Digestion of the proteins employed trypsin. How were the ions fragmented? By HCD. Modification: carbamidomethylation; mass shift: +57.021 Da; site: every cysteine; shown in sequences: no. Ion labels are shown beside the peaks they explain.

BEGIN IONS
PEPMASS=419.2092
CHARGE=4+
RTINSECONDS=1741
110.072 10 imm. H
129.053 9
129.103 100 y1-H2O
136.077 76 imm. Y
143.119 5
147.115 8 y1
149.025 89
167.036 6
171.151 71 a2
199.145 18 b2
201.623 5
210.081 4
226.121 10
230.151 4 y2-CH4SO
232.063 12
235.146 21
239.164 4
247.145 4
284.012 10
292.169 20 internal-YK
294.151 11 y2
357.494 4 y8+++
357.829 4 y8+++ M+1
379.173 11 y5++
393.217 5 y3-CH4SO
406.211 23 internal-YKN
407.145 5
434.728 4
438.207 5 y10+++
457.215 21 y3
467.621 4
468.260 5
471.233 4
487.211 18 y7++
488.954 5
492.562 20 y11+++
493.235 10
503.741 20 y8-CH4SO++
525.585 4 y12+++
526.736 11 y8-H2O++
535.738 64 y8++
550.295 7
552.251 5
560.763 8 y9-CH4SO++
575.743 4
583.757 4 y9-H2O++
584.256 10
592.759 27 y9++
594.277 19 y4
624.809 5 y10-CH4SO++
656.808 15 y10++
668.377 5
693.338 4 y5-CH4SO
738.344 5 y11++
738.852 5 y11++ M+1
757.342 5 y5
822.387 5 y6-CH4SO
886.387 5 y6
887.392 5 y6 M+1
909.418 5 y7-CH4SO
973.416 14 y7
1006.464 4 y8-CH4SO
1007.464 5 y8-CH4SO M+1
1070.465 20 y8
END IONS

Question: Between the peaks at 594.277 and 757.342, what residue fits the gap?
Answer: The interval measures 163.065 and matches tyrosine (Y), residue mass 163.063.

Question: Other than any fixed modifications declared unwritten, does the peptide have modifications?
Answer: Yes. What should be reported: oxidation on M12.

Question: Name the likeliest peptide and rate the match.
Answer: VVYKNPSEYHYM(+15.99)K [almost certain, 99%]